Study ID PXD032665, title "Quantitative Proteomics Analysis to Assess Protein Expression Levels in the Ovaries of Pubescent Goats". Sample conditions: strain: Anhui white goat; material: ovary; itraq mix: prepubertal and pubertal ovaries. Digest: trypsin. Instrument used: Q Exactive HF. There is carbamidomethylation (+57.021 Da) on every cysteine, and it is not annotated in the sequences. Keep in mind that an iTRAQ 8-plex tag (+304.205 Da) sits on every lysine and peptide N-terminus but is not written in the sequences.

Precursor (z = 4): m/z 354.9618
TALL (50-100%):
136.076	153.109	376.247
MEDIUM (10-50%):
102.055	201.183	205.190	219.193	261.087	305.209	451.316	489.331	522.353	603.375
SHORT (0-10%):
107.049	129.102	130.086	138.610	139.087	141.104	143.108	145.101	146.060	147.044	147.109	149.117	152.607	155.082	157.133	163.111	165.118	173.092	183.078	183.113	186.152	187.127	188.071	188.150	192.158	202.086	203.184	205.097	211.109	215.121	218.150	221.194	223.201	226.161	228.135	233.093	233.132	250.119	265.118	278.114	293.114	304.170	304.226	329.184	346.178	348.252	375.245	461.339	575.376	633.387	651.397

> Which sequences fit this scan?
ALNYEAK
Probability correct: 99%
Other contenders: none

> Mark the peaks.
102.06 imm(E); 136.08 imm(Y); 226.16 y1++; 228.14 int. LN; 250.12 int. NY-CO; 265.12 int. YE-CO; 278.11 int. NY; 293.11 int. YE; 305.21 intact tag; 348.25 a1; 376.25 b1; 451.32 y1; 461.34 a2; 489.33 b2; 522.35 y2; 575.38 a3; 603.38 b3; 633.39 y3-H2O; 651.40 y3

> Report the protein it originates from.
Pentraxin family member (CRP, A0A452EPJ0), residues 211 to 217; it is shared, with other genes numbering 1.